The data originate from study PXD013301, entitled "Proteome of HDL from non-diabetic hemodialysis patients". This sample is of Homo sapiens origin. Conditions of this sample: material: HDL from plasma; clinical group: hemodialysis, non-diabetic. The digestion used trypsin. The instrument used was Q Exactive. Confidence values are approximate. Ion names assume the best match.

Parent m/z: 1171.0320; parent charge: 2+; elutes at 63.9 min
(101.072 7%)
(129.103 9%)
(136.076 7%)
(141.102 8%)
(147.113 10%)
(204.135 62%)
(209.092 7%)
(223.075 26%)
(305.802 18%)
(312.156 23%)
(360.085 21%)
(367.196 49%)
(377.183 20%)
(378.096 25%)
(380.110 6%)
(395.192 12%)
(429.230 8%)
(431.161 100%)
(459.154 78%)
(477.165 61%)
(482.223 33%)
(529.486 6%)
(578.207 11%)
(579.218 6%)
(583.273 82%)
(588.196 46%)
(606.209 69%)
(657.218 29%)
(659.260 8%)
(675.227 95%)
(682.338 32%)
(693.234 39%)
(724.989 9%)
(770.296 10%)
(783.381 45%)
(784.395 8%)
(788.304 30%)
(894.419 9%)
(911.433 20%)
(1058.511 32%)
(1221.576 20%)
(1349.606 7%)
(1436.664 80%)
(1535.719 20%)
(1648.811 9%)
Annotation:
  147.113 y1
  204.135 y2
  367.196 y3
  482.223 y4
  583.273 y5
  682.338 y6
  783.381 y7
  911.433 y8
  1058.511 y9
  1221.576 y10
  1436.664 y12
  1535.719 y13
  1648.811 y14
  378.096 b3
  477.165 b4
  606.209 b5
  693.234 b6
  129.103 y1-H2O
  894.419 y8-NH3
  209.092 b2-H2O
  360.085 b3-H2O
  459.154 b4-H2O
  588.196 b5-H2O
  675.227 b6-H2O
  788.304 b7-H2O
  578.207 a5
  377.183 internal-FQT
  380.110 internal-C[+47.9847]VE
  429.230 internal-VESL
  101.072 imm. Q
  136.076 imm. Y
Assignment: EPC[+47.9847]VESLVSQYFQTVTDYGK, 90%
Mods: trioxidation on C3
Formula: C102H153N23O38S
Calculated monoisotopic mass: 2340.0468 Da
Precursor error: +1.1 ppm
Protein match: Apolipoprotein A-II (APOA2, P02652)
Residues the ladder does not order: E1-C3, S9-Q10